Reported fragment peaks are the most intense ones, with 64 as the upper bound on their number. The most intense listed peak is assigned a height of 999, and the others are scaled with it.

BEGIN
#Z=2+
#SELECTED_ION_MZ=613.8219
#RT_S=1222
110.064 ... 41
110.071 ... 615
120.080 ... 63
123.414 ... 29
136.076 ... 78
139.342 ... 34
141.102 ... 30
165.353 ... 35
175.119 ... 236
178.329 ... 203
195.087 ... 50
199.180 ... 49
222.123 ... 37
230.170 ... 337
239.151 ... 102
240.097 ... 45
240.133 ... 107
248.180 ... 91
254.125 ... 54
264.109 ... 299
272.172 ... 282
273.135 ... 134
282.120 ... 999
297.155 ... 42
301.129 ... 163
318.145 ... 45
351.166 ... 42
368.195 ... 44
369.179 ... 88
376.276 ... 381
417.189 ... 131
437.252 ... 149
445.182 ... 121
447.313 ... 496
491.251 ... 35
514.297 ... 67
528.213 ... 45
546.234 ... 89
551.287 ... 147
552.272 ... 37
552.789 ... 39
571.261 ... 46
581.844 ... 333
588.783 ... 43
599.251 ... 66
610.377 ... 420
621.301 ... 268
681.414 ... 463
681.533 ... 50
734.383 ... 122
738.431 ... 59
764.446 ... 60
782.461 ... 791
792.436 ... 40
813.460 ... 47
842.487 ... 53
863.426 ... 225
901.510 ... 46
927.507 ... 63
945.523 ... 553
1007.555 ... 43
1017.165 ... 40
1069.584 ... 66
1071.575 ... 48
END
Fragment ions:
376.276  y1
447.313  y2
610.377  y3
681.414  y4
782.461  y5
945.523  y6
282.120  b3
445.182  b4
546.234  b5
764.446  y5-H2O
927.507  y6-H2O
264.109  b3-H2O
254.125  a3
417.189  a4
195.087  internal GH
273.135  internal HY-CO
301.129  internal HY
110.071  immonium H
136.076  immonium Y
230.170  tag ion
Top candidate: SGHYTAYAK(tmt)
Probability correct: 0.99
Modifications: a TMT 6/10/11-plex tag on K9
Monoisotopic mass: 1225.6294 Da
Precursor error: -0.1 ppm
Bonds covered: 6 of 8
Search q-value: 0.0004
Protein match: Ubiquitin carboxyl-terminal hydrolase 16 (USP16, Q9Y5T5)
Species: Homo sapiens
Observed mass: 1225.629 Da
Residues the ladder does not order: S1-H3

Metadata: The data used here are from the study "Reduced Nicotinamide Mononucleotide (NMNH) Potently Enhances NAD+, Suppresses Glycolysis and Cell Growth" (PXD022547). The sample analysed here came from Homo sapiens. Recorded for this sample: material: cultured cells. The proteins were cleaved with trypsin. These are HCD spectra acquired on Orbitrap Fusion Lumos.